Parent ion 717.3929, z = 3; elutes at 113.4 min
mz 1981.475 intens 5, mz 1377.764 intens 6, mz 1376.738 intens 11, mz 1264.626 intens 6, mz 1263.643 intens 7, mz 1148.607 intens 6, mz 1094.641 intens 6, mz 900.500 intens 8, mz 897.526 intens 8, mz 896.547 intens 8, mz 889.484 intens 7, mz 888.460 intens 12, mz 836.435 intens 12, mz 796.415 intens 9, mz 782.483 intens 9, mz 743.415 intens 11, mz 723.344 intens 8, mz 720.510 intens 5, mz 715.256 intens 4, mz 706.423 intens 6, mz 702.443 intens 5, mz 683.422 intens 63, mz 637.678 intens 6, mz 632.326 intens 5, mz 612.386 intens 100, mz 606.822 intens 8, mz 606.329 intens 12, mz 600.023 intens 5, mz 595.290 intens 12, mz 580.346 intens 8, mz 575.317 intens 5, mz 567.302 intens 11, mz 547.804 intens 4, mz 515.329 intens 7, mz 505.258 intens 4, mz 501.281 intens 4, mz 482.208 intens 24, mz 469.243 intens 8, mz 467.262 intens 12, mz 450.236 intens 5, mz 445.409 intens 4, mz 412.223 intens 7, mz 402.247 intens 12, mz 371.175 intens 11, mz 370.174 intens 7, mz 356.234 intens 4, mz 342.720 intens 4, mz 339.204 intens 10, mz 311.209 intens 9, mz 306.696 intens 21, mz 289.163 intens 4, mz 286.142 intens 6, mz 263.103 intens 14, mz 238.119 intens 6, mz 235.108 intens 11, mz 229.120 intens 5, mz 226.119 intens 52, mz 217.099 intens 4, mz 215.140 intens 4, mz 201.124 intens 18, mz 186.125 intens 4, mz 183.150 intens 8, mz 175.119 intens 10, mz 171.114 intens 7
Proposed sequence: C[Carbamidomethyl]LPQ[Ammonia-loss]IQLYGPTNVAPIINR (0.70)
Explained peaks:
| m/z | ion |
|---|---|
| 175.119 | y1 +R |
| 289.163 | y2 +N |
| 402.247 | y3 +I |
| 515.329 | y4 +I |
| 612.386 | y5 +P |
| 306.696 | y5(2+) |
| 683.422 | y6 +A |
| 782.483 | y7 +V |
| 1094.641 | y10 +PTN |
| 371.175 | b3 +C[Carbamidomethyl]LP |
| 482.208 | b4 +Q[Ammonia-loss] |
| 595.290 | b5 +I |
| 723.344 | b6 +Q |
| 836.435 | b7 +L |
| 171.114 | int. VA |
| 370.174 | int. GPTN |
| 412.223 | int. PTNV |
| 450.236 | int. PQ[Ammonia-loss]IQ |

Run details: The origin of the sample is Mus musculus. Recorded for this sample: material: brain tryptic digest; dose: 100 ng peptide injected. Digested with trypsin. For these measurements the instrument was Q Exactive and fragmentation was done by HCD.